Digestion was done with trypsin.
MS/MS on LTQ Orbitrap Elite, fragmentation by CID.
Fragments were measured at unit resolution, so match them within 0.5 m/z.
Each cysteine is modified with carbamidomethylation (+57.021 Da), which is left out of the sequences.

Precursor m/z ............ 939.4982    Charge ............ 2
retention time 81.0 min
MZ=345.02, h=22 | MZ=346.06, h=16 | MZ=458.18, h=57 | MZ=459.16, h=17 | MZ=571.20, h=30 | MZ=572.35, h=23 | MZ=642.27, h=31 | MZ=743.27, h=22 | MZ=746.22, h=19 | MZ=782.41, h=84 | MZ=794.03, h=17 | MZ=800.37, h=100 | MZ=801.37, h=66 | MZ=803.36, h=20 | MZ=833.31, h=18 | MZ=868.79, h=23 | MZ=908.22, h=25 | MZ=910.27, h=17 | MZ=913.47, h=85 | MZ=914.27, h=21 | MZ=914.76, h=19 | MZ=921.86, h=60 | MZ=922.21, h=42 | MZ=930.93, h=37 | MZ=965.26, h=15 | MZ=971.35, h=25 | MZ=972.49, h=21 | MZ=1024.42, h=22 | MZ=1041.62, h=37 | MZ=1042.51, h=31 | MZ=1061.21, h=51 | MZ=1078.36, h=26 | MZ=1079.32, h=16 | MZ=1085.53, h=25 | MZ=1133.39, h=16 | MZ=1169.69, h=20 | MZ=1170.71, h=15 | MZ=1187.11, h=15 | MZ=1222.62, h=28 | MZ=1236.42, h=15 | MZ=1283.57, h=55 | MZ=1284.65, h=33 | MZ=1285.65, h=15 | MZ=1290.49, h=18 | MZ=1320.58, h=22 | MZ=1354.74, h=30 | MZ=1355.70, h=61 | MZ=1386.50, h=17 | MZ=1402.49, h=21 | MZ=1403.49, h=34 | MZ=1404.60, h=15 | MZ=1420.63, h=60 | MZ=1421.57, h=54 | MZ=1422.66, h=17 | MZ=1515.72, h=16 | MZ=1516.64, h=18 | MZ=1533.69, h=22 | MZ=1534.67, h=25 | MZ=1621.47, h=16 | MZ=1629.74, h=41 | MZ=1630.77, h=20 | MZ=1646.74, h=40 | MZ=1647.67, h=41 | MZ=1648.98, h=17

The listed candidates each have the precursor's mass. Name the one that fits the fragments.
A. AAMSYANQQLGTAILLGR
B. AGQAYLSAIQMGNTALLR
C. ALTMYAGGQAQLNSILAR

A fits best. Looking at matched b and y ions, we get 19 for A, 1 for B and 2 for C.

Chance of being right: 99%
Labelled peaks: 345.02: y3 | 458.18: y4 | 459.16: y4 isotope | 571.20: y5 | 642.27: y6 | 743.27: y7 | 782.41: y8-H2O | 800.37: y8 | 801.37: y8 isotope | 803.36: y15++ | 913.47: y9 | 914.27: y9 isotope | 965.26: b9 | 1041.62: y10 | 1078.36: b10 | 1079.32: b10 isotope | 1169.69: y11 | 1170.71: y11 isotope | 1236.42: b12 | 1283.57: y12 | 1284.65: y12 isotope | 1290.49: b13-NH3 | 1354.74: y13 | 1402.49: b14-H2O | 1420.63: b14 | 1421.57: b14 isotope | 1515.72: b15-H2O | 1516.64: b15-NH3 | 1533.69: b15 | 1534.67: b15 isotope | 1629.74: b16-NH3 | 1630.77: b16-NH3 isotope | 1646.74: b16 | 1647.67: b16 isotope